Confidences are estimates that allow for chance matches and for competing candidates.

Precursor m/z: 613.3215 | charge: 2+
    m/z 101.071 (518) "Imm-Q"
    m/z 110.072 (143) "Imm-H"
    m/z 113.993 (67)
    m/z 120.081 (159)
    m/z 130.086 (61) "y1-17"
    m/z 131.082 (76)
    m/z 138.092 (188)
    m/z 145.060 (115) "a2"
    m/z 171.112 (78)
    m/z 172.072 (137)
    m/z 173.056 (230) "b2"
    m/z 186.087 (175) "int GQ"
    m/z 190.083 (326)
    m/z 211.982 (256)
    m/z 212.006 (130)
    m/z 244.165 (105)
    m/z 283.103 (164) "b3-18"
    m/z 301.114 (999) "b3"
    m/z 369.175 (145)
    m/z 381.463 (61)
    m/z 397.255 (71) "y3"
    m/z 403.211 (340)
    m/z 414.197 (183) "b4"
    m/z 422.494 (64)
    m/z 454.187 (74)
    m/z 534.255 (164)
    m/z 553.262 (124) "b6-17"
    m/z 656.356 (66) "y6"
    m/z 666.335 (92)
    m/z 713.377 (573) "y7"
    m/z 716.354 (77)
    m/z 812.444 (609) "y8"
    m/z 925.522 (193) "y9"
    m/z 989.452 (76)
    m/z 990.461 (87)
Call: DGQIVGMGAHLK (secure)
Modified residues: none | Molecular formula: C52H88N16O16S | Bonds covered: 6 of 11 | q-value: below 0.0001 | Neutral mass: 1224.628 Da | Order not fixed by the main ion series: D1-G2, M7-A9, H10-K12

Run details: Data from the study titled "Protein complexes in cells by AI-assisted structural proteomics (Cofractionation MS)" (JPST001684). Sample origin: Bacillus subtilis subsp. subtilis str. 168. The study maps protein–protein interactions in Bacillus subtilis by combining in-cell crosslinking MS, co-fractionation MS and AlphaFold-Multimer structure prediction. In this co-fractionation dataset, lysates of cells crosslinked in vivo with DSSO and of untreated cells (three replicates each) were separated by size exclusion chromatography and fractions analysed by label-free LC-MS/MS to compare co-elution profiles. Sample conditions: strain: 168. The enzyme used for digestion was trypsin. Tandem mass spectra were obtained on Q Exactive.